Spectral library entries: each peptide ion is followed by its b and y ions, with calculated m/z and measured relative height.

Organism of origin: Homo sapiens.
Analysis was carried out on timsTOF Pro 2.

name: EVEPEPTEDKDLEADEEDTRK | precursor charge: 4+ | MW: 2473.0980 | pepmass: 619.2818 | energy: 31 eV
# mass/charge	Abundance	assignment
482.223	681	y8^2
546.744	819	y9^2
648.331	56	y5
777.374	307	y6
892.401	312	y7
897.405	297	y15^2
945.932	999	y16^2
963.438	563	y8
1092.480	435	y9

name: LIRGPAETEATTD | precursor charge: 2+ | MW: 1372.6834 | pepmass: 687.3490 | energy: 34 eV
# mass/charge	Abundance	assignment
235.092	999	y2
637.268	789	y6
737.430	679	b7
967.521	719	b9
1038.558	829	b10
1139.605	909	b11

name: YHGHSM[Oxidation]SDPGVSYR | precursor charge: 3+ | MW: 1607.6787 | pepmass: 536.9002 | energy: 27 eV
# mass/charge	Abundance	assignment
339.682	999	y6^2
425.214	329	y3
466.172	993	b8^2
581.304	677	y5
654.786	828	y12^2
678.357	563	y6
1114.483	898	y10

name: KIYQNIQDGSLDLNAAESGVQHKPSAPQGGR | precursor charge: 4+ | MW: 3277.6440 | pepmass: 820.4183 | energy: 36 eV
# mass/charge	Abundance	assignment
514.273	283	y5
574.291	625	b10^2
581.807	521	y11^2
585.310	740	y6
630.833	708	b11^2
631.342	307	y12^2
647.351	366	b5
688.346	207	b12^2
703.368	84	y14^2
744.888	561	b13^2
760.435	302	b6
767.890	999	y15^2
769.395	191	y8
801.910	764	b14^2
803.408	693	y16^2
837.428	386	b15^2
838.927	593	y17^2
888.494	338	b7
895.948	888	y18^2
897.490	247	y9
952.490	518	y19^2
1003.521	123	b8
1010.004	366	y20^2
1034.549	394	y10
1060.542	406	b9
1066.546	971	y21^2
1138.573	569	y23^2
1147.574	171	b10
1196.086	370	y24^2
1255.635	155	b23^2
1260.658	370	b11
1261.676	139	y12
1375.685	147	b12
1488.769	231	b13

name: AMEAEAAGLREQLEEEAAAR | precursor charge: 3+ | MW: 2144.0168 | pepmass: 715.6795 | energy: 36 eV
# mass/charge	Abundance	assignment
317.193	315	y3
332.127	195	b3
388.230	321	y4
403.165	327	b4
444.725	931	y8^2
517.273	227	y5
532.207	218	b5
603.244	218	b6
646.315	498	y6
651.326	442	y11^2
674.281	106	b7
707.868	433	y12^2
731.303	300	b8
736.379	292	y13^2
771.897	268	y14^2
775.358	230	y7
807.416	905	y15^2
871.937	631	y16^2
888.442	560	y8
907.456	846	y17^2
971.977	999	y18^2
1000.488	248	b10
1016.501	224	y9

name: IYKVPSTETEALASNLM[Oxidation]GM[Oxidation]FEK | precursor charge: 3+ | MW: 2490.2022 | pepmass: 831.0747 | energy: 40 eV
# mass/charge	Abundance	assignment
276.155	654	y2
405.250	191	b3
504.318	117	b4
574.795	644	b10^2
610.314	728	b11^2
627.281	583	y5
636.802	639	y11^2
666.856	644	b12^2
688.403	756	b6
774.316	821	y6
887.400	322	y7
902.411	280	y16^2
994.453	388	y18^2
1088.475	999	y9
1159.512	448	y10
1219.620	551	b11

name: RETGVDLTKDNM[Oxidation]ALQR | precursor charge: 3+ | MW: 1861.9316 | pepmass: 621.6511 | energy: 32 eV
# mass/charge	Abundance	assignment
487.299	331	y4
543.289	452	b5
546.777	496	y9^2
558.288	496	b10^2
603.319	999	y10^2
615.310	159	b11^2
634.334	751	y5
658.315	656	b6
724.346	821	b13^2
748.377	643	y6
771.400	369	b7
780.888	846	b14^2
863.404	967	y7
872.447	560	b8
991.499	694	y8
1000.542	388	b9
1092.547	744	y9

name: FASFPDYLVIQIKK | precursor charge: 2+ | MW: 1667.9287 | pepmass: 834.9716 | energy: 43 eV
# mass/charge	Abundance	assignment
219.113	617	b2
306.145	792	b3
388.292	319	y3
453.213	999	b4
516.350	638	y4
550.266	489	b5
629.434	749	y5
728.503	755	y6
828.356	287	b7
841.587	547	y7
1119.677	58	y9
1216.730	967	y10
1281.651	563	b11
1450.830	425	y12

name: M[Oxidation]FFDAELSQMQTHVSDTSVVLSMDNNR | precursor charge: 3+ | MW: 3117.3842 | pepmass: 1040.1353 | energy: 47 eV
# mass/charge	Abundance	assignment
295.111	325	b2
442.180	214	b3
518.232	302	y4
557.206	325	b4
628.244	736	b5
649.272	184	y5
736.304	404	y6
757.286	352	b6
849.388	233	y7
948.457	368	y8
951.952	342	y17^2
992.924	447	b17^2
1085.975	371	b19^2
1125.018	378	y20^2
1135.509	999	b20^2
1181.560	601	y21^2
1192.051	417	b21^2
1246.081	503	y22^2
1339.113	378	y24^2

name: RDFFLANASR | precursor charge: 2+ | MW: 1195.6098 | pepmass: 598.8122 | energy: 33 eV
# mass/charge	Abundance	assignment
518.268	999	y5
566.272	576	b4
679.356	687	b5
750.393	502	b6
778.421	708	y7
864.436	418	b7
925.489	656	y8
1022.505	861	b9
1040.516	476	y9

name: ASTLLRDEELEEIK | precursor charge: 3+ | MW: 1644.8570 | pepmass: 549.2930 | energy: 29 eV
# mass/charge	Abundance	assignment
389.239	494	y3
445.229	609	y7^2
580.793	999	y9^2
631.366	177	y5
637.335	614	y10^2
693.877	734	y11^2
744.401	859	y12^2
787.917	895	y13^2
1015.505	172	b9

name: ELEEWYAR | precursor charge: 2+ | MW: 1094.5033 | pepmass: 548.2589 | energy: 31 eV
# mass/charge	Abundance	assignment
246.156	306	y2
409.219	300	y3
595.299	659	y4
724.341	331	y5
853.384	999	y6
966.468	96	y7